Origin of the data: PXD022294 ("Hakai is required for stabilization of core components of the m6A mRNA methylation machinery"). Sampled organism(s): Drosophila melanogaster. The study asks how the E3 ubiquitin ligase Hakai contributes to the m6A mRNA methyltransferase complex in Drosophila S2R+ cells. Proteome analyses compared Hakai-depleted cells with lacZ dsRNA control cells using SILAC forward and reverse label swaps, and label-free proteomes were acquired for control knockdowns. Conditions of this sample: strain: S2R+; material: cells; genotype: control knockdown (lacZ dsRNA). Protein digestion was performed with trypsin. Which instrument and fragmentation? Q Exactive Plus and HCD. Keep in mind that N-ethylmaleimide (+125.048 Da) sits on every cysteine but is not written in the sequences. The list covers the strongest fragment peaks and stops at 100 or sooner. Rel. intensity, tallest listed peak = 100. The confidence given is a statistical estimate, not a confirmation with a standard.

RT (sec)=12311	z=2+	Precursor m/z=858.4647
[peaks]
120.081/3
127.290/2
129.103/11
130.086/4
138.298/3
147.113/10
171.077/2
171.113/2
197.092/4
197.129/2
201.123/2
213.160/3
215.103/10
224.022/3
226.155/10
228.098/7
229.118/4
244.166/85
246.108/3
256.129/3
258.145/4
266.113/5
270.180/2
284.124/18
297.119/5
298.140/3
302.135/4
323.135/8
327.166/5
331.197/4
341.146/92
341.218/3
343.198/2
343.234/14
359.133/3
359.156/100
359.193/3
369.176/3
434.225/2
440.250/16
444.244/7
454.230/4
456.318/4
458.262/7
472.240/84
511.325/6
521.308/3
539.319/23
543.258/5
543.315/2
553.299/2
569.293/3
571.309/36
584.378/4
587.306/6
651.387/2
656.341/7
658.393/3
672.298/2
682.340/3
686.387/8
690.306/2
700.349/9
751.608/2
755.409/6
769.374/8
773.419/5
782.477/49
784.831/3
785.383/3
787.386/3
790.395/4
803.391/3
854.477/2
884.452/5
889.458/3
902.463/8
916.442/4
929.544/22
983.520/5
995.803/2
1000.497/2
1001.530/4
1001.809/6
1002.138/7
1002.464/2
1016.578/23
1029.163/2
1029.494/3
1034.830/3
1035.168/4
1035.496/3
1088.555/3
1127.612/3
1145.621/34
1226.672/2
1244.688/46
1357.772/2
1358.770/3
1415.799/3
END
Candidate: (ac)-ATSGIVESFPTGALVPK 99%
Mods: acetylation on the N-terminus
Formula: C78H126N18O25
Monoisotopic mass: 1714.9142 Da
Bonds covered: 13 of 16
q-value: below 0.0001
Organism: Drosophila melanogaster
Precursor neutral mass: 1714.915 Da
Matched peaks:
m/z 147.113: y1
m/z 244.166: y2
m/z 343.234: y3
m/z 456.318: y4
m/z 584.378: y6
m/z 782.477: y8
m/z 929.544: y9
m/z 1016.578: y10
m/z 1145.621: y11
m/z 1244.688: y12
m/z 1357.772: y13
m/z 215.103: b2
m/z 302.135: b3
m/z 359.156: b4
m/z 472.240: b5
m/z 571.309: b6
m/z 700.349: b7
m/z 787.386: b8
m/z 129.103: y1-18
m/z 130.086: y1-17
m/z 226.155: y2-18
m/z 1127.612: y11-18
m/z 1226.672: y12-18
m/z 197.092: b2-18
m/z 284.124: b3-18
m/z 341.146: b4-18
m/z 454.230: b5-18
m/z 553.299: b6-18
m/z 682.340: b7-18
m/z 769.374: b8-18
m/z 916.442: b9-18
m/z 444.244: a5
m/z 543.315: a6
m/z 171.113: int. GI
m/z 197.129: int. VP
m/z 201.123: int. VE-28
m/z 213.160: int. IV
m/z 228.098: int. TSG-18
m/z 229.118: int. VE
m/z 246.108: int. TSG
m/z 256.129: int. PTG
m/z 258.145: int. SGI
m/z 270.180: int. GIV
m/z 327.166: int. PTGA
m/z 341.218: int. GALV
m/z 343.198: int. TGAL
m/z 359.193: int. TSGI
m/z 440.250: int. PTGAL
m/z 539.319: int. PTGALV
m/z 120.081: F immonium
m/z 1358.770: y13 M+1